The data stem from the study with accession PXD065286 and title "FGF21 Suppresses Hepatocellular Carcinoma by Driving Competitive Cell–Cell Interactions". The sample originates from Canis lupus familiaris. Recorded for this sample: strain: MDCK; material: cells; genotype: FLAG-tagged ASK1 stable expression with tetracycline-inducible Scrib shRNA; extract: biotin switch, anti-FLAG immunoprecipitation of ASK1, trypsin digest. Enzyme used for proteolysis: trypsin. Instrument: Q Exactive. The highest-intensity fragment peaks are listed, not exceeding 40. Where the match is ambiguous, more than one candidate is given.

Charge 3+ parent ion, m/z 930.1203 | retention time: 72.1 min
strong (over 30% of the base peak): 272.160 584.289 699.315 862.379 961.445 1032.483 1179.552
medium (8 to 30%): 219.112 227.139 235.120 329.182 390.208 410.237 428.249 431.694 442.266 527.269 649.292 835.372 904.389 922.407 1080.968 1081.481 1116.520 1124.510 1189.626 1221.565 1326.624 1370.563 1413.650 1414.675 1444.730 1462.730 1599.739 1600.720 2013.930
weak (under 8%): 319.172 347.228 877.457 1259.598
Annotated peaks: 319.172 y3 +GSR, 390.208 y4 +A, 527.269 y5 +H, 584.289 y6 +G, 699.315 y7 +D, 862.379 y8 +Y, 431.694 y8^2, 961.445 y9 +V, 1032.483 y10 +A, 1179.552 y11 +F, 1326.624 y12 +F, 1413.650 y13 +S, 1599.739 y14 +W, 922.407 y16^2 +ED, 1124.510 y20^2, 272.160 b3 +TAV, 428.249 b5 +VG, 1189.626 b12, 1462.730 b14 +WS, 410.237 b5-H2O, 1444.730 b14-H2O, 219.112 internal-FA, 235.120 internal-PH, 649.292 internal-PHGLED
Interpretation: TAVVGIPHGLEDWSFFAVYDGHAGSR, probability 99%
Formula: C128H182N34O37 | Calculated monoisotopic mass: 2787.3405 Da | Cleavages seen: 16 of 25 | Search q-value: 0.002 | From protein: Protein phosphatase 1B (PPM1B, A0A8C0N3R5) | Protein positions: 41-66 | Taxon: Canis lupus | Specificity: one end was not made by the enzyme | Residues whose order the peaks leave open: T1-V3, V4-G5, P7-L10, E11-D12, G24-R26